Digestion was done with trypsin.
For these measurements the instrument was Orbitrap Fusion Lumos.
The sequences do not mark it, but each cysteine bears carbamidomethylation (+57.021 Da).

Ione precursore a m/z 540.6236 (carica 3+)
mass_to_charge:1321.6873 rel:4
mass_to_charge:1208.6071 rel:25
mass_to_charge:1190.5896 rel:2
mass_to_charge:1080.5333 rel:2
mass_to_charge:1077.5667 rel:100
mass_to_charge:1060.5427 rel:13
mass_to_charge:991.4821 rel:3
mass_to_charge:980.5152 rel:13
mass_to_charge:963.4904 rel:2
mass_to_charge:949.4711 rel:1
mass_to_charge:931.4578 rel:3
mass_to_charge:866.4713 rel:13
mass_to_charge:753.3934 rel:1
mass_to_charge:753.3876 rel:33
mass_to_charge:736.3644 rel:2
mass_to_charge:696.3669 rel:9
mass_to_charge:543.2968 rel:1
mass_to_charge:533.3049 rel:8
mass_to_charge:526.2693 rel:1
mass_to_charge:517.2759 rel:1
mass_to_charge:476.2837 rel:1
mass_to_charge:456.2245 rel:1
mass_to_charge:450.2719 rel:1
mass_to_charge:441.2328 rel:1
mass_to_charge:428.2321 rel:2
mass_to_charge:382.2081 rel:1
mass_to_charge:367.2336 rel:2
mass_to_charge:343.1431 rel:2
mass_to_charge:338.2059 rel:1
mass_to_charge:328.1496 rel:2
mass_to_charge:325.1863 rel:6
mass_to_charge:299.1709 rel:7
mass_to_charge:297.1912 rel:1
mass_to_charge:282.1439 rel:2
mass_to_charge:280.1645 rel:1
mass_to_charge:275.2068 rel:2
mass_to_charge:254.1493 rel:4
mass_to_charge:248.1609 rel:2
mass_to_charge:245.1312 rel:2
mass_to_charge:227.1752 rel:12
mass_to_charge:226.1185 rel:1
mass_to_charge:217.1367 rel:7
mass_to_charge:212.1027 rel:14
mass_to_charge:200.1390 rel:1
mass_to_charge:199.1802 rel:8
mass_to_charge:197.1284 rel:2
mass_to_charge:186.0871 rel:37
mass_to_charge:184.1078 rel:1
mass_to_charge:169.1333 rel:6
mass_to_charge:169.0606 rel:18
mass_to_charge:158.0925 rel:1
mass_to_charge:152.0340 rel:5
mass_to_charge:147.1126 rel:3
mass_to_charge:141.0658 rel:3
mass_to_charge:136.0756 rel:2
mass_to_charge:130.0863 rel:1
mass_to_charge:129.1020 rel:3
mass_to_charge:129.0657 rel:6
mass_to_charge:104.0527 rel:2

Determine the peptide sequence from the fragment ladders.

In neutral form, the 3+ precursor at m/z 540.6236 has a mass of 1618.849 Da.

Starting from water plus a proton (19.018), the y series reads from the C-terminus:
y1 147.1126: +128.0948 = K
y2 275.2068: +128.0942 = K
y4 476.2837: +201.0769 = a gap that could be N + S
y5 533.3049: +57.0212 = G
y6 696.3669: +163.0620 = Y
y7 753.3876: +57.0207 = G
y8 866.4713: +113.0837 = L/I
y9 980.5152: +114.0439 = N
y10 1077.5667: +97.0515 = P
y11 1208.6071: +131.0404 = M
y12 1321.6873: +113.0802 = L/I
Last y ion to MH+: 298.17 = an unread stretch

The b ladder begins at 1.007 (a proton) and is read from the N-terminus:
b2 186.0871: +185.0798 = a gap that could be A + N, or G + Q
b3 299.1709: +113.0838 = L/I
b5 543.2968: +244.1259 = a gap that could be F + P, or L/I + M

Combined: [gap 185.0798]LLMPNLGYG[gap 201.0769]KK. These steps give only the mass of each gap. L stands for leucine or isoleucine, which have the same mass.

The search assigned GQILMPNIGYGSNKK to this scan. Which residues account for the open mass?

185.0798 = GQ (calculated 185.080)
201.0769 = SN (calculated 201.075)
Whole peptide: calculated 1618.850 Da, measured 1618.849.

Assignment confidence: 0.99
Ions assigned:
y1+	147.1126
y2+	275.2068
y4+	476.2837
y5+	533.3049
y6+	696.3669
y7+	753.3876
y8+	866.4713
y9+	980.5152
y10+	1077.5667
y11+	1208.6071
y12+	1321.6873
y12+++	441.2328
b2+	186.0871
b3+	299.1709
b5+	543.2968
y1-H2O+	129.1020
y1-NH3+	130.0863
y7-NH3+	736.3644
y9-NH3+	963.4904
y10-NH3+	1060.5427
y11-H2O+	1190.5896
b2-NH3+	169.0606
b3-NH3+	282.1439
b5-NH3+	526.2693
a2+	158.0925
internal PN-CO	184.1078
internal IL-CO	199.1802
internal PN	212.1027
internal LM-CO	217.1367
internal IL	227.1752
internal LM	245.1312
internal PNI	325.1863
internal MPN	343.1431
internal PNIG	382.2081
internal LMPN	456.2245
imm. M	104.0527
imm. Y	136.0756